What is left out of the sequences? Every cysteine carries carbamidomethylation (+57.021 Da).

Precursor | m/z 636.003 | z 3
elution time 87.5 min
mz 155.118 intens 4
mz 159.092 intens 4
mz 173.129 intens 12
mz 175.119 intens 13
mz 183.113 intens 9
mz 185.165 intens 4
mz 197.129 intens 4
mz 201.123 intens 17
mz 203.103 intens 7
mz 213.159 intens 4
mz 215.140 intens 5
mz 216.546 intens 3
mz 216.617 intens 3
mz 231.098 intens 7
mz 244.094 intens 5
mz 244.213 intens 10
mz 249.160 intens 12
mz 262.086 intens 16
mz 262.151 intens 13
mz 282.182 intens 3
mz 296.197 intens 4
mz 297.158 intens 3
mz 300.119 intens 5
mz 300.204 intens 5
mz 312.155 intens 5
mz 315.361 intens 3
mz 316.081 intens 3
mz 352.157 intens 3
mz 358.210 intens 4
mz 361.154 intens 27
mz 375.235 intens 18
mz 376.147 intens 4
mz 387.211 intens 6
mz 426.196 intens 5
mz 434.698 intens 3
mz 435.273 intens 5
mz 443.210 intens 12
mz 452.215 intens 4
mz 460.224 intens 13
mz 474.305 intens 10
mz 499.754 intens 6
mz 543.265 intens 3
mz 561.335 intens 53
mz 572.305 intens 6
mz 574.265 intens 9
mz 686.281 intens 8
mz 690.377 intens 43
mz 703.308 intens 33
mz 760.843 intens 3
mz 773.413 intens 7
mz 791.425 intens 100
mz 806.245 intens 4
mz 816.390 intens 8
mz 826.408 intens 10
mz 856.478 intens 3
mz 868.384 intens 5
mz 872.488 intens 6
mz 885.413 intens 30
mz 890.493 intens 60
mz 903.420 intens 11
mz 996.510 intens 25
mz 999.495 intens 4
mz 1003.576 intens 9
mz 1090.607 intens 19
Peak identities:
175.119 y1 +R
262.151 y2 +S
375.235 y3 +L
474.305 y4 +V
561.335 y5 +S
690.377 y6 +E
791.425 y7 +T
890.493 y8 +V
1003.576 y9 +I
1090.607 y10 +S
262.086 b2 +M[Oxidation]N
361.154 b3 +V
460.224 b4 +V
574.265 b5 +N
703.308 b6 +E
816.390 b7 +L
903.420 b8 +S
358.210 y3-NH3
387.211 y7-H2O++
872.488 y8-H2O
686.281 b6-NH3
885.413 b8-H2O
173.129 int. LS-CO
183.113 int. LS-H2O
185.165 int. IV-CO
201.123 int. LS
203.103 int. TE-CO
213.159 int. IV
231.098 int. TE
244.094 int. NE
Leading candidate: M[Oxidation]NVVNELSIVTESVLSR
Posterior probability: 0.99
Lower-ranked matches: none
Modified residues: oxidation on M1; Elemental formula: C80H140N22O29S; Calculated monoisotopic mass: 1904.9877 Da; Bond coverage: 15 of 16; Protein match: Nuclear pore protein (EHI_021460, C4M060); Species: Entamoeba histolytica; Precursor neutral mass: 1904.987 Da; Residues whose order the peaks leave open: M1-N2

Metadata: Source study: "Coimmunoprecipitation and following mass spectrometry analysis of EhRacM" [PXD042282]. Taxonomy: Entamoeba histolytica HM-1:IMSS. Experimental condition: strain: HM-1:IMSS; material: trophozoites; genotype: empty vector (pEhEx-HA mock); treatment: DSP crosslinking; medium: BIS medium; extract: anti-HA co-immunoprecipitation eluate. The peptides result from digestion with trypsin. Data were collected on Orbitrap Fusion Lumos.